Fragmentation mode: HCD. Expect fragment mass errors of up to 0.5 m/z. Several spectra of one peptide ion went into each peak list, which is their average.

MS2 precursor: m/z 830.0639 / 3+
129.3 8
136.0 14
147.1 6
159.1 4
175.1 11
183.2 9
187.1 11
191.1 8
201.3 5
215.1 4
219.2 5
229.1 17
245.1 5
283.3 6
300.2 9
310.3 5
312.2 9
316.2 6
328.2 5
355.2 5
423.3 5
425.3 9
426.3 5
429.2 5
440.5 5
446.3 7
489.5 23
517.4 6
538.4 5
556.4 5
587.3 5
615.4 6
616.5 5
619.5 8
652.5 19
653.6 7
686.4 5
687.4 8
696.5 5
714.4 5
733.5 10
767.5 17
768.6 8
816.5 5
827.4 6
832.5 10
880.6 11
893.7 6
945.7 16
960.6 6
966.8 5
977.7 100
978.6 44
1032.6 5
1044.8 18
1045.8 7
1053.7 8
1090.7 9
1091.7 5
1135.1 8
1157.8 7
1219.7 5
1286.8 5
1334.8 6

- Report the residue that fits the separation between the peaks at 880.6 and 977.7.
  Spacing 97.1 -> proline (P), residue mass 97.1.

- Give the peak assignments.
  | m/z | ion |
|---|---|
| 977.7 | y8 |
| 978.6 | y8 iso1 |
| 489.5 | y8²⁺ |
| 652.5 | y5 |
| 229.1 | b3 |
| 767.5 | y6 |
| 136.0 | imm. Y |
| 880.6 | y7 |
| 175.1 | y1 |
| 312.2 | y2 |
| 300.2 | a4 |
| 1090.7 | y9 |
| 425.3 | y3 |
| 1157.8 | b21²⁺ |
| 653.6 | y5 iso1 |
| 960.6 | y8-NH3 |
| 893.7 | y15²⁺ |
| 1334.8 | y11 |
| 310.3 | b4-H2O |
| 328.2 | b4 |
| 556.4 | b6 |
| 1219.7 | y10 |
| 1032.6 | b19²⁺ |
| 686.4 | b7-NH3 |
| 538.4 | y4 |
| 1091.7 | y9 iso1 |
| 201.3 | a3 |

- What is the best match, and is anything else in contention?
  - GGNVDLM(+15.99)SYSNDEIPLDNLIHR, 99%

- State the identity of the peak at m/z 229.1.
  You are looking at b3 at m/z 229.1, which corresponds to the first 3 residues (GGN), charge 1+.

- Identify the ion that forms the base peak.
  The identity of the m/z 977.7 peak is y8: the last 8 residues (PLDNLIHR), charge 1+.

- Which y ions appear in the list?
  y1, y2, y3, y4, y5, y6, y7, y8, y9, y10, y11 and y15.